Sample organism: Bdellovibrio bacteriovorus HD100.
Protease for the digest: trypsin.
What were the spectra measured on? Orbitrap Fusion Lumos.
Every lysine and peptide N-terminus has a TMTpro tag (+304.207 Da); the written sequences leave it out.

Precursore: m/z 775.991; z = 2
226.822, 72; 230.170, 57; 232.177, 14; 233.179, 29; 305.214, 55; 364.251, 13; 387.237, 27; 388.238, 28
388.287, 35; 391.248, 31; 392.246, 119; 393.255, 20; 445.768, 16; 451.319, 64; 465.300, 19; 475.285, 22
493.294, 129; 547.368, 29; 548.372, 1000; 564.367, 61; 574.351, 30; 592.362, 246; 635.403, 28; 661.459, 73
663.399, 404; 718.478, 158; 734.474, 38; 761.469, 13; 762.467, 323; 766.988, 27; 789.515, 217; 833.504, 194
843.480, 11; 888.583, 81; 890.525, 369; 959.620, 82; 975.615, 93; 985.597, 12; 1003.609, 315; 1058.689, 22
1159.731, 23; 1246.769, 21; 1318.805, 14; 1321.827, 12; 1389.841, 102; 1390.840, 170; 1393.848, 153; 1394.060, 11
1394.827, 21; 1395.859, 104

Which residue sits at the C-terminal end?
K = lysine.

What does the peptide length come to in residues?
Residue count: 10.

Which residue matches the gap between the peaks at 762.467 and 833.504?
The spacing of 71.037 matches alanine (A), whose residue mass is 71.037.

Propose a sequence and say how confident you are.
1. STVAVAGLPK (confidence 0.99)

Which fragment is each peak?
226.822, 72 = unassigned; 230.170, 57 = unassigned; 232.177, 14 = unassigned; 233.179, 29 = unassigned; 305.214, 55 = cleaved tag; 364.251, 13 = a1; 387.237, 27 = unassigned; 388.238, 28 = unassigned
388.287, 35 = unassigned; 391.248, 31 = unassigned; 392.246, 119 = b1; 393.255, 20 = unassigned; 445.768, 16 = unassigned; 451.319, 64 = y1; 465.300, 19 = a2; 475.285, 22 = b2-H2O
493.294, 129 = b2; 547.368, 29 = unassigned; 548.372, 1000 = y2; 564.367, 61 = a3; 574.351, 30 = b3-H2O; 592.362, 246 = b3; 635.403, 28 = a4; 661.459, 73 = y3
663.399, 404 = b4; 718.478, 158 = y4; 734.474, 38 = a5; 761.469, 13 = unassigned; 762.467, 323 = b5; 766.988, 27 = precursor-H2O++; 789.515, 217 = y5; 833.504, 194 = b6
843.480, 11 = unassigned; 888.583, 81 = y6; 890.525, 369 = b7; 959.620, 82 = y7; 975.615, 93 = a8; 985.597, 12 = b8-H2O; 1003.609, 315 = b8; 1058.689, 22 = y8
1159.731, 23 = y9; 1246.769, 21 = unassigned; 1318.805, 14 = unassigned; 1321.827, 12 = unassigned; 1389.841, 102 = unassigned; 1390.840, 170 = unassigned; 1393.848, 153 = unassigned; 1394.060, 11 = unassigned
1394.827, 21 = unassigned; 1395.859, 104 = unassigned

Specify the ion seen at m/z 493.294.
The ion b2 accounts for m/z 493.294: the first 2 residues (ST), charge 1+.

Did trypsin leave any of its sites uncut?
No.

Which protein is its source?
Putative translation initiation inhibitor (tdcF, Q6MM76), residues 104 to 113.